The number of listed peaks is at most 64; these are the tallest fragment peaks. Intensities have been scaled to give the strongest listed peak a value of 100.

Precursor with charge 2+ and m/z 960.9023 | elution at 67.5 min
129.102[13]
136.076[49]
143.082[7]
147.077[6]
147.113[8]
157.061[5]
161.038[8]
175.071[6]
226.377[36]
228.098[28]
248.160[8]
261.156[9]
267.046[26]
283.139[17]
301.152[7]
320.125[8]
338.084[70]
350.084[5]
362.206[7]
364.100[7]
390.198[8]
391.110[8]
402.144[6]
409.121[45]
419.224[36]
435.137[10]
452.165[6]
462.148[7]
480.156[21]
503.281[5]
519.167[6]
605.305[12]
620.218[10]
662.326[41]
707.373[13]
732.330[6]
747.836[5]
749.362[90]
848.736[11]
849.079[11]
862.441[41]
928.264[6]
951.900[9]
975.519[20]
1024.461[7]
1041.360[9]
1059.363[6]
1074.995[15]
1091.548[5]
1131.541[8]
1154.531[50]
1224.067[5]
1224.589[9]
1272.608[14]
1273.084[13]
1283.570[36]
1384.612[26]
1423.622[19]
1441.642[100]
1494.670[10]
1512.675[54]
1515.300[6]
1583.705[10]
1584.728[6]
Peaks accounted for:
* 147.113 = y(1)
* 248.160 = y(2)
* 362.206 = y(3)
* 419.224 = y(4)
* 605.305 = y(5)
* 662.326 = y(6)
* 749.362 = y(7)
* 862.441 = y(8)
* 975.519 = y(9)
* 1059.363 = b(10)
* 129.102 = y(1)-H2O
* 732.330 = y(7)-NH3
* 928.264 = b(9)-H2O
* 1041.360 = b(10)-H2O
* 951.900 = p-H2O++
* 301.152 = int AAGT
Match: SC(+57.02)AAAGTEC(+57.02)LISGWGNTK plus a potassium ion in place of a proton (+37.956 Da), site not determined, probability 0.90
Organism: Sus scrofa; Measured neutral mass: 1919.790 Da

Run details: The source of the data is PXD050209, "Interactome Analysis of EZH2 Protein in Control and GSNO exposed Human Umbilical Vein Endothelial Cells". The sample was obtained from Homo sapiens. Sample conditions: strain: HUVEC; material: endothelial cell lysate; extract: EZH2 immunoprecipitate. Protease used: trypsin. Which instrument and fragmentation? Orbitrap Exploris 240 and HCD.